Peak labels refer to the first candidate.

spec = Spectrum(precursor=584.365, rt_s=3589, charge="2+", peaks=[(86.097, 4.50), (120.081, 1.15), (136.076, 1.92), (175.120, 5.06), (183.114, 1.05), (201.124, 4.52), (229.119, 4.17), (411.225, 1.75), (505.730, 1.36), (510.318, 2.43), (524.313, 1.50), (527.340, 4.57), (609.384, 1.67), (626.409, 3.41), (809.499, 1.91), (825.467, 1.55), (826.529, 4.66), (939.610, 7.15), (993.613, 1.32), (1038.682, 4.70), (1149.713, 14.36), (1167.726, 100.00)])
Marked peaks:
y1 +R: 175.120
y7: 826.529
y8 +I: 939.610
y9 +V: 1038.682
b2 +EV: 229.119
b9: 993.613
y7-NH3: 809.499
a2: 201.124
precursor: 1167.726
immonium L/I: 86.097
Putative peptide: EVIPTIIRAR [90%]
Mods: none
Formula: C52H94N16O14
Calculated mass: 1166.7135 Da
Bonds covered: 4 of 9
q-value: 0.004
From protein: Organic anion transporter 7 (SLC22A9, Q8IVM8)
Residues: 459-468
Neutral mass: 1166.715 Da
Order not fixed by the main ion series: P4-A9

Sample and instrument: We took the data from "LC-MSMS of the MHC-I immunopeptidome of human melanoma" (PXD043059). The analysed material came from Homo sapiens. Sample details: extract: MHC class I immunoprecipitated peptides. No protease digestion was performed before the peptides were measured. Spectrometer: orbitrap.